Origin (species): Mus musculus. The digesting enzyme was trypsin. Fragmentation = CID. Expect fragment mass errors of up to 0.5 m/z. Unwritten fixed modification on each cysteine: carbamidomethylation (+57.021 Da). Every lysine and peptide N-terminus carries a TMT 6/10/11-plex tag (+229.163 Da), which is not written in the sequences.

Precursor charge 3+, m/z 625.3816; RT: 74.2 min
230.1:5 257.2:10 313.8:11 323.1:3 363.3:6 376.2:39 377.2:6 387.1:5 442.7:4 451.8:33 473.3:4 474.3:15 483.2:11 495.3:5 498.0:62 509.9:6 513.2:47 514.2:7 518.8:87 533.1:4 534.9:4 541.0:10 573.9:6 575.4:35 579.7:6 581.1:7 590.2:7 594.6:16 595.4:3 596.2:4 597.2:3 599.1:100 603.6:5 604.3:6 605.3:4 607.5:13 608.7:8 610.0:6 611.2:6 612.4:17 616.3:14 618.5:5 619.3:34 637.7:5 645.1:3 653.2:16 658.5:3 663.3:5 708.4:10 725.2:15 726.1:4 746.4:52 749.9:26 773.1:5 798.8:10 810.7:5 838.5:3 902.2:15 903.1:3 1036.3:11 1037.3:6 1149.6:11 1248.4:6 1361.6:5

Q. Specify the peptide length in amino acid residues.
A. Peptide length = 12 residues.

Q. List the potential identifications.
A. FLYPTNALVIHK
Certainty: 0.99

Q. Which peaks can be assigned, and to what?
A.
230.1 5 unassigned
257.2 10 y2++
313.8 11 y3++
323.1 3 unassigned
363.3 6 y4++
376.2 39 y1+
377.2 6 unassigned
387.1 5 unassigned
442.7 4 unassigned
451.8 33 unassigned
473.3 4 unassigned
474.3 15 b6-H2O++
483.2 11 b6++
495.3 5 y2-H2O+
498.0 62 unassigned
509.9 6 unassigned
513.2 47 y2+
514.2 7 y2+ M+1
518.8 87 b7++
533.1 4 unassigned
534.9 4 unassigned
541.0 10 unassigned
573.9 6 unassigned
575.4 35 b8++
579.7 6 unassigned
581.1 7 unassigned
590.2 7 unassigned
594.6 16 unassigned
595.4 3 unassigned
596.2 4 unassigned
597.2 3 unassigned
599.1 100 unassigned
603.6 5 unassigned
604.3 6 unassigned
605.3 4 unassigned
607.5 13 unassigned
608.7 8 unassigned
610.0 6 unassigned
611.2 6 y9++
612.4 17 unassigned
616.3 14 b9-H2O++ or b9-NH3++
618.5 5 unassigned
619.3 34 precursor-H2O+++
637.7 5 unassigned
645.1 3 unassigned
653.2 16 b3+
658.5 3 unassigned
663.3 5 unassigned
708.4 10 y4-NH3+
725.2 15 y4+
726.1 4 y4+ M+1
746.4 52 unassigned
749.9 26 b11++ or y11++
773.1 5 unassigned
798.8 10 unassigned
810.7 5 unassigned
838.5 3 y5+
902.2 15 unassigned
903.1 3 unassigned
1036.3 11 b7+
1037.3 6 b7+ M+1
1149.6 11 b8+
1248.4 6 b9+
1361.6 5 b10+

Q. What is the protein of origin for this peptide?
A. CDK5 and ABL1 enzyme substrate 2 (Cables2, Q8K3M5), residues 243 to 254.

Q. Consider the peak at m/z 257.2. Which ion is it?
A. m/z 257.2 corresponds to y2++, i.e. the last 2 residues (HK), charge 2+.

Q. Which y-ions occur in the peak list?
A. y1, y2, y3, y4, y5 and y9.

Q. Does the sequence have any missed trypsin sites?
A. Zero missed sites.